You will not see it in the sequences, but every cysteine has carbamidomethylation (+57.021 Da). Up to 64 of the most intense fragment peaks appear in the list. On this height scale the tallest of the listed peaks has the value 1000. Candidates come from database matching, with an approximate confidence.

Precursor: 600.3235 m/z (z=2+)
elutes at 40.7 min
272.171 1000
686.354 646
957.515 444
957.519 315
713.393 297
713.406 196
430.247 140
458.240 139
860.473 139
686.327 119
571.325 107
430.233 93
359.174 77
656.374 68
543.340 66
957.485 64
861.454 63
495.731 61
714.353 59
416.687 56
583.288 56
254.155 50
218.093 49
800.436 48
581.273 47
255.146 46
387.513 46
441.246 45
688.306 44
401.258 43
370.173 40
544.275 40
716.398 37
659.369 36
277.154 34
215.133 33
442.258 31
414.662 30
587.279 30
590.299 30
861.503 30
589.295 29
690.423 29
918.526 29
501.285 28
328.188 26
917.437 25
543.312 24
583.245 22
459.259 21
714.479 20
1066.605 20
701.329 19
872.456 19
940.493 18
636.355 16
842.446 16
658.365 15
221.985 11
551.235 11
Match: ELPFGGVIDPR
P(correct): 0.99
Not ruled out: -
Formula: C55H86N14O16
Monoisotopic mass: 1198.6346 Da
Share of listed intensity explained: 44%
Bond coverage: 4 of 10
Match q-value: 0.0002
Organism: Brucella abortus
Neutral mass: 1198.632 Da
Residues whose order the peaks leave open: E1-L2, P3-F4, G6-D9, P10-R11
Explained peaks: y2-NH3 = 255.15 | y2 = 272.17 | int. VID = 328.19 | int. PFGG = 359.17 | y3-NH3 = 370.17 | int. PFGGV = 458.24 | b5 = 544.28 | int. PFGGVI = 571.33 | b6-H2O = 583.29 | y6 = 656.37 | y7 = 713.39 | y8-H2O = 842.45 | y9-NH3 = 940.49 | y9 = 957.52

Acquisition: Sample origin: Brucella abortus. Sample details: material: cell lysate; extract: Strep-tag affinity pull-down of MpcA (MagStrep XT beads). Proteins were cut into peptides with trypsin. The instrument in this experiment was timsTOF Pro.